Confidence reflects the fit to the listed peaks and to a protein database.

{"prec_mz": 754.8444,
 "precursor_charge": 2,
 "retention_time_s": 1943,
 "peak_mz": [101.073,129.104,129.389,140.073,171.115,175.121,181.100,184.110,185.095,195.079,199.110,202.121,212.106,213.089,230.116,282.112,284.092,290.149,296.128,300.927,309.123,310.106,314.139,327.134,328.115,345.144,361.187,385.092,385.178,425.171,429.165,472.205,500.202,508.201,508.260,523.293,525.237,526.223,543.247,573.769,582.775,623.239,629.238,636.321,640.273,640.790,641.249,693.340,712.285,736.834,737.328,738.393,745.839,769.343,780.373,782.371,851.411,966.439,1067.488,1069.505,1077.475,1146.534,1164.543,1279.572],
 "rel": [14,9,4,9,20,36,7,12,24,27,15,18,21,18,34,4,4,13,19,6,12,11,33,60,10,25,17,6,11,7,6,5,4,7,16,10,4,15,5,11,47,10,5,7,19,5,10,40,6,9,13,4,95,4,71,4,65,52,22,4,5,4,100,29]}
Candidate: QTDPTDASGQFADR (secure, 99%)
Modified residues: none | Precursor mass error: +13.5 ppm | Explained intensity: 81% | Cleavages seen: 12 of 13 | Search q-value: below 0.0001 | Precursor neutral mass: 1507.674 Da | Stretches of unproven order: Q1-T2
Assignments: y1 175.12 | y2 290.15 | y3 361.19 | y4 508.26 | y5 636.32 | y6 693.34 | y7 780.37 | y8 851.41 | y9 966.44 | y10 1067.49 | y11 1164.54 | y11^2+ 582.78 | y12 1279.57 | b2 230.12 | b3 345.14 | b5 543.25 | y11-H2O 1146.53 | y11-H2O^2+ 573.77 | b2-H2O 212.11 | b2-NH3 213.09 | b3-H2O 327.13 | b3-NH3 328.12 | b4-NH3 425.17 | b5-H2O 525.24 | b5-NH3 526.22 | b6-NH3 641.25 | b7-NH3 712.29 | a1 101.07 | a2 202.12 | precursor-H2O^2+ 745.84 | internal PT-CO 171.12 | internal PT-H2O 181.10 | internal PT 199.11 | internal TDP-H2O 296.13 | internal TDP 314.14 | internal PTDA 385.18 | internal DPTD 429.17

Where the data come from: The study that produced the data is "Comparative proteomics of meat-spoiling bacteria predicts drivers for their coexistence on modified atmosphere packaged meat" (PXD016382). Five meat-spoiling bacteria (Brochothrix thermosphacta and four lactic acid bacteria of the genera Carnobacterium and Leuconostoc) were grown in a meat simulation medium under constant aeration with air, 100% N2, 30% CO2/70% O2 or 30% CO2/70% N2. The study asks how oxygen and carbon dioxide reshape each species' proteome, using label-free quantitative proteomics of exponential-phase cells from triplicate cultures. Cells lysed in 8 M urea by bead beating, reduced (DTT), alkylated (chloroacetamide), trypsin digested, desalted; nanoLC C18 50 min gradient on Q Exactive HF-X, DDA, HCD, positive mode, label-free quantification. Experimental condition: material: bacterial cells; medium: meat simulation medium; time: exponential growth phase. The sample was digested using trypsin. Mass spectrometer: Q Exactive HF-X. Fragmentation method: HCD.